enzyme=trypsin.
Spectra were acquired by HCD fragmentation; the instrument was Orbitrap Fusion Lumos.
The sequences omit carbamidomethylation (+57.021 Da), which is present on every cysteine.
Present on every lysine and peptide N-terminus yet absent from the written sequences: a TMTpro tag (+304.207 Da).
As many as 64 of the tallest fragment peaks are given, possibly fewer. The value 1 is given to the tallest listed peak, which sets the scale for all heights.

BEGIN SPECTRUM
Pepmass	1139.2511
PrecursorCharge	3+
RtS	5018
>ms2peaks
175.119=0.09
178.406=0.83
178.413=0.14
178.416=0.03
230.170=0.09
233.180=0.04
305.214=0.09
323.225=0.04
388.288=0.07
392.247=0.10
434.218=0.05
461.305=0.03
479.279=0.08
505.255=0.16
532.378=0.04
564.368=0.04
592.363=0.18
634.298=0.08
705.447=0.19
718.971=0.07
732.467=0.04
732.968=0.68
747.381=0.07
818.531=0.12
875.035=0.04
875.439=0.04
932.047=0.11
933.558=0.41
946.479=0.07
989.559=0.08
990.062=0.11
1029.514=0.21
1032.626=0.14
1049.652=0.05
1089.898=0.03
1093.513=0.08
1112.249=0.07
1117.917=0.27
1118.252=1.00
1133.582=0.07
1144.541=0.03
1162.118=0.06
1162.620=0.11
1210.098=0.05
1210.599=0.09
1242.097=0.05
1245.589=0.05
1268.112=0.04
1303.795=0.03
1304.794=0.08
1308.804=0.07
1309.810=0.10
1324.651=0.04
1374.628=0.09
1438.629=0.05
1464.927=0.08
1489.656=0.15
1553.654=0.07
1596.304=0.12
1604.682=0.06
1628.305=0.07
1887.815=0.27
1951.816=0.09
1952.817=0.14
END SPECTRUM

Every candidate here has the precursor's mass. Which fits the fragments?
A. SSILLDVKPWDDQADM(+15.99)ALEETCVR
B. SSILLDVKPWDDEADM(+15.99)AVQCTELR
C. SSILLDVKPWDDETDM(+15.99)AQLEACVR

C - SSILLDVKPWDDETDM(+15.99)AQLEACVR. b and y ions that find a matching peak: 17 for A, 16 for B and 24 for C.

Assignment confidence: confident
Fragment ions:
prec-CH4SO³⁺ 13C: 1118.252
b8²⁺: 732.968
b6: 933.558
prec-CH4SO³⁺: 1117.917
y16-CH4SO: 1887.815
y9-CH4SO: 1029.514
b4: 705.447
b3: 592.363
y4: 505.255
y13-CH4SO: 1489.656
b7: 1032.626
y16 13C: 1952.817
b5: 818.531
b11²⁺: 932.047
b15²⁺ 13C: 1162.620
b12²⁺ 13C: 990.062
b1: 392.247
intact tag: 305.214
y12-CH4SO: 1374.628
y16: 1951.816
y18-CH4SO²⁺ 13C: 1210.599
y1: 175.119
b2: 479.279
b8: 1464.927
b12²⁺: 989.559
y9: 1093.513
y5: 634.298
y13: 1553.654
prec-NH3³⁺: 1133.582
y8: 946.479
y6: 747.381
b15²⁺: 1162.118
y14-CH4SO: 1604.682
y11-CH4SO: 1245.589
y18²⁺: 1242.097
y18-CH4SO²⁺: 1210.098
y12: 1438.629
y3: 434.218
a3: 564.368
y7: 875.439
y10-CH4SO: 1144.541